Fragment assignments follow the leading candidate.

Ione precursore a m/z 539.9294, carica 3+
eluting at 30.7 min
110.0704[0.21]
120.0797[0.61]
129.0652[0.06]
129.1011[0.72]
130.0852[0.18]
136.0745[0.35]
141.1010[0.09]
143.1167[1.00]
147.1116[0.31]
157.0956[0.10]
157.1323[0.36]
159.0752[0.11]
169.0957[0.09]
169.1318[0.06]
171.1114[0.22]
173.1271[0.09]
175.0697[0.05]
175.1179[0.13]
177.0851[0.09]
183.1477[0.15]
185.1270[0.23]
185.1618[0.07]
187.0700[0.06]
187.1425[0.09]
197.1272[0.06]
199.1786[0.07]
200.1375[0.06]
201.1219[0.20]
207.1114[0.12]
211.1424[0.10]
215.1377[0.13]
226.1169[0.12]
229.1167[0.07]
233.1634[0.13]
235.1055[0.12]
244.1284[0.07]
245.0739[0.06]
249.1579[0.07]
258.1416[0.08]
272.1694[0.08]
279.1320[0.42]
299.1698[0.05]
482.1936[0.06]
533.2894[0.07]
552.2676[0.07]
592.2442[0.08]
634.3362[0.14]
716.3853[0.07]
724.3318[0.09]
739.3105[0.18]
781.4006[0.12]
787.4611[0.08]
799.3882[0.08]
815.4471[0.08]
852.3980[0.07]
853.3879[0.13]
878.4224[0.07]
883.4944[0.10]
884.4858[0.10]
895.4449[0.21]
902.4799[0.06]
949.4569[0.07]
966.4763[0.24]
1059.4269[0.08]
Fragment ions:
a2 143.12
y1-H2O 129.10
immonium Y 136.07
y1 147.11
y8 966.48
b2 171.11
immonium H 110.07
y1-NH3 130.09
y7 853.39
y13++ 724.33
a3 258.14
y9++ 552.27
Putative peptide: GIDATGHIDYADLEK
Estimated confidence: very likely
Alternatives: nothing close
Mods: none
Elemental formula: C70H108N18O26
Theoretical neutral mass: 1616.7682 Da
Mass error: -1.1 ppm
Explained intensity: 37%
Backbone bonds with an ion: 5 of 14
Measured neutral mass: 1616.766 Da
Termini: one end was not made by the enzyme

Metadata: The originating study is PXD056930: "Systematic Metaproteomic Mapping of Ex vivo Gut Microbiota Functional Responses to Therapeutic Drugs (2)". Sample conditions: organism: human gut metagenome; material: feces (ex vivo cultured gut microbiota). The proteins underwent trypsin digestion. Spectra were acquired by HCD fragmentation; the instrument was Orbitrap Exploris 480.